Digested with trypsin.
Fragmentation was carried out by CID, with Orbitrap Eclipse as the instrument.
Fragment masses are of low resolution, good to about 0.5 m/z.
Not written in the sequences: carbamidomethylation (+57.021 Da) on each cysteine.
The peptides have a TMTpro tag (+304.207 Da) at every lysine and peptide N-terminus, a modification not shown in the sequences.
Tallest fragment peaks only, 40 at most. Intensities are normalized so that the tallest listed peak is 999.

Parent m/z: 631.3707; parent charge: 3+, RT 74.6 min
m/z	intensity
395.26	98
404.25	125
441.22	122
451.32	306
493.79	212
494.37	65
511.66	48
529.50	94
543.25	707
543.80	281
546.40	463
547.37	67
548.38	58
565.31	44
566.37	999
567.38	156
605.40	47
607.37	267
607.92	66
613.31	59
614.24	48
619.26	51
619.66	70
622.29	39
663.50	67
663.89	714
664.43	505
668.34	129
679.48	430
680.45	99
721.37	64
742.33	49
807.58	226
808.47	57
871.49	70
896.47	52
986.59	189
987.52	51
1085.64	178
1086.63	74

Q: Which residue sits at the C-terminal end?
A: It is lysine (K).

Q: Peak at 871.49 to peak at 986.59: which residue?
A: A residue mass of 115.03, that of aspartate (D), matches the observed gap of 115.10.

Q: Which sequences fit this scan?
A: {"AGIPVEDVQLDK": "99%"}

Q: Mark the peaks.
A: y4++ at 404.25; y1 at 451.32; b7++ at 493.79; b8++ at 543.25; b3 at 546.40; b3 isotope at 547.37; y2 at 566.37; y2 isotope at 567.38; b9++ at 607.37; b10++ at 663.89; y3 at 679.48; y3 isotope at 680.45; y4 at 807.58; y4 isotope at 808.47; b6 at 871.49; b7 at 986.59; b7 isotope at 987.52; b8 at 1085.64; b8 isotope at 1086.63

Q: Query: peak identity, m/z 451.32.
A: The m/z 451.32 peak is y1, meaning the last residue (K), charge 1+.

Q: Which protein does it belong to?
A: Acyl carrier protein (acpP, A0A291Q7K8), residues 20 to 31.

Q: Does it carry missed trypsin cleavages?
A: No.